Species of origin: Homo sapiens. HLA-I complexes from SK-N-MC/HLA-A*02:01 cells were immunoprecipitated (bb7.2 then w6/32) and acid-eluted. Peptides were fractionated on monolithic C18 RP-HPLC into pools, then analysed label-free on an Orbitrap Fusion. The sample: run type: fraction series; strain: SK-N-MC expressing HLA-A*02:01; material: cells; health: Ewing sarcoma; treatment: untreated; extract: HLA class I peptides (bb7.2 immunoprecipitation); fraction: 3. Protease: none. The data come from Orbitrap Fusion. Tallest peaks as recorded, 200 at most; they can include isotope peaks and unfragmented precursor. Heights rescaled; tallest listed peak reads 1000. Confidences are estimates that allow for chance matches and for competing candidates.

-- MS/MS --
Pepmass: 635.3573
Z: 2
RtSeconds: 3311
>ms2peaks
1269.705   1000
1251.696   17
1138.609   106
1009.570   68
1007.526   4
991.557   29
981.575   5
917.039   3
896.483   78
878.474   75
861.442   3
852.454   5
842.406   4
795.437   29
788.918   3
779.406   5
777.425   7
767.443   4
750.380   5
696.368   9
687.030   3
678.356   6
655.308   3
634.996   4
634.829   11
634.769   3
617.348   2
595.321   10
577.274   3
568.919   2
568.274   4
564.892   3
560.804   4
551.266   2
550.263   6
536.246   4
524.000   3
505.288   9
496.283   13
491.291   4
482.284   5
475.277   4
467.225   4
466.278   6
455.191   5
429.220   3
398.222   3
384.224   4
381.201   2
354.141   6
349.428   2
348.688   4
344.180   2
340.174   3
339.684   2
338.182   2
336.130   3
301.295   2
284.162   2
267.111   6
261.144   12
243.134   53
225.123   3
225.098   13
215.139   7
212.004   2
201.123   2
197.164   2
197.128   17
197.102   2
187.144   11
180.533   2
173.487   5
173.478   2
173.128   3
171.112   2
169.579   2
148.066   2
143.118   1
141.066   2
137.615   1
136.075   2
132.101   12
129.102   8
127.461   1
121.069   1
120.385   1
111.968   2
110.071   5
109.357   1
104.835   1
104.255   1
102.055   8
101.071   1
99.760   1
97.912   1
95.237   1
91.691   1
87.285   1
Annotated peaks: 132.101 = y(1) +L | 261.144 = y(2) +E | 475.277 = y(4) +TI | 466.278 = b(4) | 595.321 = b(5) +E | 696.368 = b(6) +T | 348.688 = b(6)(2+) | 795.437 = b(7) +V | 398.222 = b(7)(2+) | 896.483 = b(8) +T | 1009.570 = b(9) +I | 505.288 = b(9)(2+) | 1138.609 = b(10) +E | 243.134 = y(2)-H2O | 678.356 = b(6)-H2O | 339.684 = b(6)-H2O(2+) | 340.174 = b(6)-NH3(2+) | 777.425 = b(7)-H2O | 878.474 = b(8)-H2O | 991.557 = b(9)-H2O | 496.283 = b(9)-H2O(2+) | 560.804 = b(10)-H2O(2+) | 767.443 = a(7) | 981.575 = a(9) | 1269.705 = p | 336.130 = int SHE-H2O | 338.182 = int LSH | 344.180 = int TIE | 354.141 = int SHE | 455.191 = int SHET | 467.225 = int LSHE | 102.055 = immonium E | 110.071 = immonium H
Best candidate: KLSHETVTIEL
Confidence in the match: high
Lower-ranked matches: n/a
Mods: none
Calculated monoisotopic mass: 1268.6976 Da
Error: +1.9 ppm
Source protein: Small nuclear ribonucleoprotein Sm D1 (SNRPD1, P62314)
Position in protein: 9-19
Organism: Homo sapiens
Neutral mass: 1268.700 Da